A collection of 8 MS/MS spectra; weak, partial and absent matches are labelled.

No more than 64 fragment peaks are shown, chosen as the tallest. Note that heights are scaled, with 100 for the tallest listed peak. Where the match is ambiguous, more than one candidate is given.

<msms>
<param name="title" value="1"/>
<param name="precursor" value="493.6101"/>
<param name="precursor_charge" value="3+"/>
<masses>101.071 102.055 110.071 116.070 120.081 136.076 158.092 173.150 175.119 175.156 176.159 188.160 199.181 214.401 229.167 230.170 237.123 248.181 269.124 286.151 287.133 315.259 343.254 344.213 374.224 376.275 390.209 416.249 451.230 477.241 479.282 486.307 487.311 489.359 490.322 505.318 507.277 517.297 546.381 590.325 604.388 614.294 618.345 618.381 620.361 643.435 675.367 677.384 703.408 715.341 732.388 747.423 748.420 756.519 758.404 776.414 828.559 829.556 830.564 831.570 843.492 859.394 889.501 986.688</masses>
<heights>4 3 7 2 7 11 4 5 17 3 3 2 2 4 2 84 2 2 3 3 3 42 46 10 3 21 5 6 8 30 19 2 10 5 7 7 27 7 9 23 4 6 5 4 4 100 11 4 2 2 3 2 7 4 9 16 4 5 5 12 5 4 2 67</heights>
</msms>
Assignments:
  175.119 y1
  390.209 y3
  477.241 y4
  590.325 y5
  703.408 y6
  416.249 b1
  517.297 b2
  618.345 b3
  675.367 b4
  776.414 b5
  889.501 b6
  158.092 y1-NH3
  286.151 y2-NH3
  758.404 b5-H2O
  748.420 a5
  101.071 imm(Q)
  230.170 tag ion
Top hit: [+229.1629]-WTTGTIISSQR - 0.99
Precursor mass error: -0.5 ppm
From protein: Epoxide hydrolase 1 (EPHX1, P07099)
Position in protein: 362-372
Observed mass: 1477.808 Da

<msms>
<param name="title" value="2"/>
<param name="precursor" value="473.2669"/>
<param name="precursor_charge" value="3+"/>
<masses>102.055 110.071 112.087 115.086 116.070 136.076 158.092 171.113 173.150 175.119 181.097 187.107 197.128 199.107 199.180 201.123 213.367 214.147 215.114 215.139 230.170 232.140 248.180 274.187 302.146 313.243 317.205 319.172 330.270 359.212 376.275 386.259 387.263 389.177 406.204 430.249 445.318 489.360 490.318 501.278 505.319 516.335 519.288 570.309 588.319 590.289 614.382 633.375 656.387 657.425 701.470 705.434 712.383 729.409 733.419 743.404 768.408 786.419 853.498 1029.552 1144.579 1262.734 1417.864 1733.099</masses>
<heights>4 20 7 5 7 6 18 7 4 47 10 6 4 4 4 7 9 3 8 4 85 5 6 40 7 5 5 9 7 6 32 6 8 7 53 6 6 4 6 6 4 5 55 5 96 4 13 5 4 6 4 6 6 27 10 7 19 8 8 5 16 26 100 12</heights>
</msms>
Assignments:
  175.119 y1
  232.140 y2
  319.172 y3
  406.204 y4
  519.288 y5
  733.419 y7
  588.319 b3
  786.419 b5
  158.092 y1-NH3
  215.114 y2-NH3
  302.146 y3-NH3
  389.177 y4-NH3
  501.278 y5-H2O
  570.309 b3-H2O
  768.408 b5-H2O
  330.270 a1
  112.087 imm(R-NH3)
  230.170 tag ion
Top hit: K[+229.1629]DDPTLLSSGR - 0.55; [+229.1629]-KDDPTLLSSGR - 0.45
From protein: Protein-L-isoaspartate(D-aspartate) O-methyltransferase (PCMT1, P22061)
Position in protein: 125-135
Observed mass: 1416.779 Da

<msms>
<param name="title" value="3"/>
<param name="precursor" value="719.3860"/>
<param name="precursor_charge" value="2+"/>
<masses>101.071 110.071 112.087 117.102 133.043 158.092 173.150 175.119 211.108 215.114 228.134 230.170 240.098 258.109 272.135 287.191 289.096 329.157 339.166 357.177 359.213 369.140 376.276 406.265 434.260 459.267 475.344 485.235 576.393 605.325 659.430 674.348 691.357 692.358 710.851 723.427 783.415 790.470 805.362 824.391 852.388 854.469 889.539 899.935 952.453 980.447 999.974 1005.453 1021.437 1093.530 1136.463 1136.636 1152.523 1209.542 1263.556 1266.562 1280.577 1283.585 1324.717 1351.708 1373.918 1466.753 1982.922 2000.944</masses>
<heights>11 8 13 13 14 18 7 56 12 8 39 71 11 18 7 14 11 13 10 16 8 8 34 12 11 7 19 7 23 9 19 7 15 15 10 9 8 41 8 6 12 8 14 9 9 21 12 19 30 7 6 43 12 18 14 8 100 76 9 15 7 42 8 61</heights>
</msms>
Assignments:
  376.276 y1
  475.344 y2
  576.393 y3
  723.427 y4
  854.469 y5
  228.134 b2
  357.177 b3
  485.235 b4
  659.430 y4-CH4SO
  790.470 y5-CH4SO
  889.539 y6-CH4SO
  211.108 b2-NH3
  339.166 b3-H2O
  101.071 imm(Q)
  230.170 tag ion
Top hit: VQEQVMM[+15.9949]TVK[+229.1629] - 0.85
Precursor mass error: +0.3 ppm
From protein: Plakophilin-1 (PKP1, Q13835)
Position in protein: 41-50
Observed mass: 1436.757 Da

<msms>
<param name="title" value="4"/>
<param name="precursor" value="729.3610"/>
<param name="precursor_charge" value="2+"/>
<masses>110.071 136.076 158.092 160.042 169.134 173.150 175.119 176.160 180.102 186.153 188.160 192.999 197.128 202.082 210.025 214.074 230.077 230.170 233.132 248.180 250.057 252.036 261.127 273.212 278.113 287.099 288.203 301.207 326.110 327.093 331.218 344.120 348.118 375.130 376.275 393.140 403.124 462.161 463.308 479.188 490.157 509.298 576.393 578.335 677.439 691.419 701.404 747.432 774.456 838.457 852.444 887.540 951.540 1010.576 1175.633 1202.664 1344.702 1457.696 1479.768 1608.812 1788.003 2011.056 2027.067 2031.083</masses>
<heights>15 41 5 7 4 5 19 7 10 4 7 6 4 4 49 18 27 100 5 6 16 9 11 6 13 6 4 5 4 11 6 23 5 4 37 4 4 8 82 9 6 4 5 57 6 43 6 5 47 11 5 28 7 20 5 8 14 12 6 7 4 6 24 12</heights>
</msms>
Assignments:
  376.275 y1
  463.308 y2
  578.335 y3
  691.419 y4
  838.457 y5
  951.540 y6
  230.077 b2
  287.099 b3
  344.120 b4
  774.456 y5-CH4SO
  887.540 y6-CH4SO
  326.110 b4-H2O
  327.093 b4-NH3
  490.157 b5-NH3
  202.082 a2
  278.113 int. GGY
  393.140 int. DGGY
  136.076 imm(Y)
  230.170 tag ion
Top hit: NDGGYLM[+15.9949]IDSK[+229.1629] - 0.99
Precursor mass error: +0.2 ppm
From protein: Desmoglein-3 (DSG3, P32926)
Position in protein: 430-440
Observed mass: 1456.707 Da

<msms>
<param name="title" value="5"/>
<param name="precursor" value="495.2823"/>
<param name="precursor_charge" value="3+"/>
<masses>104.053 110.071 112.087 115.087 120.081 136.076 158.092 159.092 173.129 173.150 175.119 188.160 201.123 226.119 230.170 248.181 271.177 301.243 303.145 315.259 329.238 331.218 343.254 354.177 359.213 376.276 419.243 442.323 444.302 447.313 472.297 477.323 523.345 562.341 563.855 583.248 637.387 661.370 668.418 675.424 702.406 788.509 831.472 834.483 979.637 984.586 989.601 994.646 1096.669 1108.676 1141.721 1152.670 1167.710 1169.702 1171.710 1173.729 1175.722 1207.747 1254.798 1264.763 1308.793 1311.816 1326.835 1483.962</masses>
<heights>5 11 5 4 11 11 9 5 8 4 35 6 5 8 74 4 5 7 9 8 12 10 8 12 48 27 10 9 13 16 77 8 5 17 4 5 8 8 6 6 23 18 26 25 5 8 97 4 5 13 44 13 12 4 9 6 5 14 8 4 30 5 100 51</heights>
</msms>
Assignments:
  376.276 y1
  447.313 y2
  562.341 y3
  675.424 y4
  788.509 y5
  583.248 b5
  230.170 tag ion
Top hit: NDPQQLLLDAK[+229.1629] - 0.90
Precursor mass error: +0.4 ppm
From protein: Unconventional myosin-Vb (MYO5B, Q9ULV0)
Position in protein: 1805-1815
Observed mass: 1482.825 Da

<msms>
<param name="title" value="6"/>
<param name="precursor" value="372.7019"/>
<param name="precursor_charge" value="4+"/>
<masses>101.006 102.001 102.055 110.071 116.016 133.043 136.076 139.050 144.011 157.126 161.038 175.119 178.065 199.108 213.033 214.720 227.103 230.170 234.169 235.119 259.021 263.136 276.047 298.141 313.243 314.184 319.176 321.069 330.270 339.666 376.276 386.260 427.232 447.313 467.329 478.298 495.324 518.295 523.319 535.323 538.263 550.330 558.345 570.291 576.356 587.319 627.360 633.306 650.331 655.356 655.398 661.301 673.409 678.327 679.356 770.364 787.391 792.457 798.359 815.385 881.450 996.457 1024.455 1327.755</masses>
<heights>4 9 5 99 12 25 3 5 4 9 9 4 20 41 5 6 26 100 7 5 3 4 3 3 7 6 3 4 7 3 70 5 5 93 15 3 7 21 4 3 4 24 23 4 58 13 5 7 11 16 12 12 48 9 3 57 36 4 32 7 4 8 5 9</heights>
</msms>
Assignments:
  376.276 y1
  447.313 y2
  576.356 y3
  673.409 y4
  1327.755 y7
  321.069 b2
  678.327 b3
  339.666 b3++
  815.385 b4
  558.345 y3-H2O
  655.398 y4-H2O
  792.457 y5-H2O
  661.301 b3-NH3
  798.359 b4-NH3
  1024.455 b6-NH3
  133.043 a1
  650.331 a3
  787.391 a4
  199.108 int. PE-CO
  227.103 int. PE
  235.119 int. HP
  298.141 int. PEA
  467.329 int. K[+229.1629]H-CO
  495.324 int. K[+229.1629]H
  518.295 int. C[+57.0215]K[+229.1629]
  655.356 int. C[+57.0215]K[+229.1629]H
  102.055 imm(E)
  110.071 imm(H)
  230.170 tag ion
Top hit: C[+57.0215]C[+57.0215]K[+229.1629]HPEAK[+229.1629] - 0.99
Precursor mass error: -0.4 ppm
From protein: Albumin (ALB, P02768)
Position in protein: 461-468
Observed mass: 1486.778 Da

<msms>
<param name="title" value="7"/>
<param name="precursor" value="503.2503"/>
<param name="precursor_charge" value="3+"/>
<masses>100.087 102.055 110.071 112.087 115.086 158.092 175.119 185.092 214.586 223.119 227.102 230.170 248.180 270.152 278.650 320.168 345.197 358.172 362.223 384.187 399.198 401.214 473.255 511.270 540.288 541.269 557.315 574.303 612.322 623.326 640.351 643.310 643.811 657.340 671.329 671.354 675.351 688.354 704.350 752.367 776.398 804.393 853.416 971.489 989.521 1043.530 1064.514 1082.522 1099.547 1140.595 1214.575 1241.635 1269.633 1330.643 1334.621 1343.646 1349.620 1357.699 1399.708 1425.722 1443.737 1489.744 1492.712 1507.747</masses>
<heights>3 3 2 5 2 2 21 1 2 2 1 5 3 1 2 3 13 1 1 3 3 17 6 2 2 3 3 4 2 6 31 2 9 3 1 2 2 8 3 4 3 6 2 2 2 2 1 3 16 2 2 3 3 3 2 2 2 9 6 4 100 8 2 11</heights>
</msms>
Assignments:
  175.119 y1
  401.214 y3
  557.315 y4
  704.350 y5
  345.197 b1
  473.255 b2
  574.303 b3
  675.351 b4
  804.393 b5
  158.092 y1-NH3
  384.187 y3-NH3
  540.288 y4-NH3
  640.351 y5-CH4SO
  971.489 y8-CH4SO
  1099.547 y9-CH4SO
  657.340 b4-H2O
  1043.530 b7-CH4SO
  1269.633 b9-CH4SO
  776.398 a5
  102.055 imm(E)
  112.087 imm(R-NH3)
  230.170 tag ion
Top hit: [+229.1629]-N[+0.9840]QTTEM[+15.9949]RPER - 0.99
Precursor mass error: -0.6 ppm
From protein: Cornulin (CRNN, Q9UBG3)
Position in protein: 201-210
Observed mass: 1506.729 Da

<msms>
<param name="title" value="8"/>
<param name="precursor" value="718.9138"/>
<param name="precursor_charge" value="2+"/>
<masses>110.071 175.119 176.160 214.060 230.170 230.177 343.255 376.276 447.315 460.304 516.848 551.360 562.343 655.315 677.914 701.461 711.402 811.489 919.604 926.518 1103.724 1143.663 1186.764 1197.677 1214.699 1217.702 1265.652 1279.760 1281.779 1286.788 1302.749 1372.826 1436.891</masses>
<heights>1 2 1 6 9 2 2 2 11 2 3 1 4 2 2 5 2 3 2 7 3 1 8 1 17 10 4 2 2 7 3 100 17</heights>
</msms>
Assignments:
  376.276 y1
  447.315 y2
  562.343 y3
  919.604 y4
  460.304 y4++
  516.848 y5++
  1103.724 y6
  1186.764 y7-CH4SO
  811.489 b6-CH4SO
  926.518 b7-CH4SO
  230.170 tag ion
Top hit: GEM[+15.9949]ALK[+229.1629]DAK[+229.1629] - 0.90
Precursor mass error: +1.4 ppm
Observed mass: 1435.813 Da

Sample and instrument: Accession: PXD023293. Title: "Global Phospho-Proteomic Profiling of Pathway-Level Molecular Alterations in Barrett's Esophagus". The sample is from Homo sapiens. Proteins were cut into peptides with trypsin. The data come from Q Exactive HF-X. Fragments with a clear isotope pattern were recalculated as singly charged ions.